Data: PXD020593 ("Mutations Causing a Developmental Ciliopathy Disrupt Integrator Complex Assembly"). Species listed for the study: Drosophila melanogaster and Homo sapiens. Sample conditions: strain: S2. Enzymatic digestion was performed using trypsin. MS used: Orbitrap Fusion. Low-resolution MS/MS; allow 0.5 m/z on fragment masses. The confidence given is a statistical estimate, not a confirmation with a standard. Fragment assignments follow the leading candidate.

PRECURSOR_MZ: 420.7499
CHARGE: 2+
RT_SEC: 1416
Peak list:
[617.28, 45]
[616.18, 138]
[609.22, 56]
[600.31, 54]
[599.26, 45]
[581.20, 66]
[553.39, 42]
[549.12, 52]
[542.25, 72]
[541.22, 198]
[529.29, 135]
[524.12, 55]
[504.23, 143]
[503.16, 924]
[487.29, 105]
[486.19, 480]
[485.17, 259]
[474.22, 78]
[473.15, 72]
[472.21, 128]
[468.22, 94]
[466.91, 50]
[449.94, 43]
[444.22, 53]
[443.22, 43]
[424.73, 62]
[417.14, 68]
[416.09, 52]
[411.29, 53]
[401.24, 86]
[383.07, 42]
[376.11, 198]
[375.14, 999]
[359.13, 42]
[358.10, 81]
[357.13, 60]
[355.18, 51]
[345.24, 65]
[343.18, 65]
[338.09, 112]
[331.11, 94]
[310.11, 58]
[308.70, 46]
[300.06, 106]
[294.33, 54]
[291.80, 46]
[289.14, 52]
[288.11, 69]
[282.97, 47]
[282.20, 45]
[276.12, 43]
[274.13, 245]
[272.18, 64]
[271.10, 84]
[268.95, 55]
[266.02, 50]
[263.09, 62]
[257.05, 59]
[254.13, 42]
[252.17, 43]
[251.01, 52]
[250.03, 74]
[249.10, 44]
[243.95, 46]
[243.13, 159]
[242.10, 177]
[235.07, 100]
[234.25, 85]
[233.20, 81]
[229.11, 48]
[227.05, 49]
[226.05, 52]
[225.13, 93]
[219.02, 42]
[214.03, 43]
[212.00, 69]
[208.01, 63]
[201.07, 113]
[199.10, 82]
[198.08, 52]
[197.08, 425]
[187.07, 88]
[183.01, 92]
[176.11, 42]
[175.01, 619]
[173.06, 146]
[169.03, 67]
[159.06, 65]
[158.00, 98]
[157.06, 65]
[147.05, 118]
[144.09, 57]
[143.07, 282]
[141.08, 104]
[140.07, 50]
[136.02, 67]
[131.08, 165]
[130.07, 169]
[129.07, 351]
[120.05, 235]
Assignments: 175.01 y1 +R | 274.13 y2 +V | 375.14 y3 +T | 503.16 y4 +Q | 616.18 y5 +L | 225.13 b2 +(pyro)-QL | 338.09 b3 +L | 157.06 y1-H2O | 158.00 y1-NH3 | 257.05 y2-NH3 | 357.13 y3-H2O | 358.10 y3-NH3 | 485.17 y4-H2O | 486.19 y4-NH3 | 599.26 y5-NH3 | 208.01 b2-NH3 | 197.08 a2 | 310.11 a3 | 376.11 y3 M+1 | 487.29 y4-NH3 M+1 | 504.23 y4 M+1 | 617.28 y5 M+1
Peptide: (pyro)-QLLQTVR (0.98)
Error: -1.5 ppm
Bonds covered: 5 of 6
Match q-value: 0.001
Precursor neutral mass: 839.485 Da
Order not fixed by the main ion series: Q1-L2